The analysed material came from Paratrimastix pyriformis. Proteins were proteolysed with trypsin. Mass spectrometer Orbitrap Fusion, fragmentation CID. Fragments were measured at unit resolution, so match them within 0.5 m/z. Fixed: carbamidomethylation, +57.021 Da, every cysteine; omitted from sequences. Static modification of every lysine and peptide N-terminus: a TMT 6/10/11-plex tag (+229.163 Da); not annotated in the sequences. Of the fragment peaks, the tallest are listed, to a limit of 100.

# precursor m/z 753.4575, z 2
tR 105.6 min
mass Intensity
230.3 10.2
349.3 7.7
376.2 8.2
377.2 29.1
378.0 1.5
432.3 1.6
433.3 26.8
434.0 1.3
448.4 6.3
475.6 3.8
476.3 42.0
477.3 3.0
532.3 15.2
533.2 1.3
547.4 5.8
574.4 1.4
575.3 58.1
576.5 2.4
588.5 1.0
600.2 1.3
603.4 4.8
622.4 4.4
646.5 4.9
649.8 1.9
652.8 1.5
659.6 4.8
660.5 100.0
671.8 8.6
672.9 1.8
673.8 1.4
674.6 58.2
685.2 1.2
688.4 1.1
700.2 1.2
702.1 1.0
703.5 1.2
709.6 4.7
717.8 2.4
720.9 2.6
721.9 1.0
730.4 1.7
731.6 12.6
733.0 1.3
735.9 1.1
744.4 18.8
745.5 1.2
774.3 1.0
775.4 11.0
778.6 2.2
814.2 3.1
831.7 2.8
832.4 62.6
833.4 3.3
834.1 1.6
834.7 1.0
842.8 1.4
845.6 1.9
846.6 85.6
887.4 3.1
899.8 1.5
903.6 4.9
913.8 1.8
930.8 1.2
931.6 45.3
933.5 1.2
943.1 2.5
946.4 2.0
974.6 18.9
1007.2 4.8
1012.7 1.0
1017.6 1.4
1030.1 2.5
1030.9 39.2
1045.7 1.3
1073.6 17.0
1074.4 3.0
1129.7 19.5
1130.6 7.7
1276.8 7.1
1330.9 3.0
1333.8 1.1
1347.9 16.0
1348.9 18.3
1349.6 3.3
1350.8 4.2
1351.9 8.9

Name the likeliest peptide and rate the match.
* FVVVGDGAVGK, 0.99

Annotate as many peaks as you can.
349.3 [a1], 376.2 [y1], 377.2 [b1], 433.3 [y2], 448.4 [a2], 476.3 [b2], 477.3 [b2 13C], 532.3 [y3], 533.2 [y3 13C], 547.4 [a3], 575.3 [b3], 576.5 [b3 13C], 603.4 [y4], 646.5 [a4], 660.5 [y5], 674.6 [b4], 731.6 [b5], 744.4 [prec-H2O^2], 775.4 [y6], 832.4 [y7], 833.4 [y7 13C], 846.6 [b6], 903.6 [b7], 931.6 [y8], 974.6 [b8], 1030.9 [y9], 1073.6 [b9], 1129.7 [y10]

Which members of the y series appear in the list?
y1, y2, y3, y4, y5, y6, y7, y8, y9 and y10.

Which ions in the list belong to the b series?
b1, b2, b3, b4, b5, b6, b7, b8 and b9.

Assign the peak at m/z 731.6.
m/z 731.6: b5, the first 5 residues (FVVVG), charge 1+.